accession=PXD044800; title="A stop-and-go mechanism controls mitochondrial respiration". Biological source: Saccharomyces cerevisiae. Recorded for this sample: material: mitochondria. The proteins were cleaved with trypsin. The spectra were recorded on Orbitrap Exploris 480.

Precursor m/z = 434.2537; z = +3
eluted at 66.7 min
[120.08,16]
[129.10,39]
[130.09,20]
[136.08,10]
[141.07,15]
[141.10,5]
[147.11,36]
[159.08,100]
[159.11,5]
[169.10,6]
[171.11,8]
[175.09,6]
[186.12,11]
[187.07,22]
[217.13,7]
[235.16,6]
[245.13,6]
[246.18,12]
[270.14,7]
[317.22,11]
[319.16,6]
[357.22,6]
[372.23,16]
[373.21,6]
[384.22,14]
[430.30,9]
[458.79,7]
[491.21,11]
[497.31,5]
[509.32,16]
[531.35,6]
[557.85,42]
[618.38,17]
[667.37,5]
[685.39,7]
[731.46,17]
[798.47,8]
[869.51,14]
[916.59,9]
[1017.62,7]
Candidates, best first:
  DAPTK[+57.0215]ISTLAVK: 0.90
Modified residues: carbamidomethylation on K5
Monoisotopic mass: 1299.7398 Da
Precursor mass error: -0.4 ppm
Explained intensity: 78%
Bonds covered: 10 of 11
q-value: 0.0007
From protein: Cytochrome b-c1 complex subunit 2, mitochondrial (QCR2, P07257)
Protein's organism: Saccharomyces cerevisiae
Peak annotations: y(1) at 147.11, y(2) at 246.18, y(3) at 317.22, y(3) 2+ at 159.11, y(4) at 430.30, y(5) at 531.35, y(6) at 618.38, y(7) at 731.46, y(8) at 916.59, y(8) 2+ at 458.79, y(9) at 1017.62, y(9) 2+ at 509.32, y(10) 2+ at 557.85, y(10) 3+ at 372.23, b(2) at 187.07, y(1)-H2O at 129.10, y(1)-NH3 at 130.09, a(2) at 159.08, internal-AP-CO at 141.10, internal-AP at 169.10, internal-AV at 171.11, internal-APT at 270.14, internal-STLA at 373.21, internal-PTK[+57.0215] at 384.22, internal-PTK[+57.0215]I at 497.31, internal-PTK[+57.0215]IST at 685.39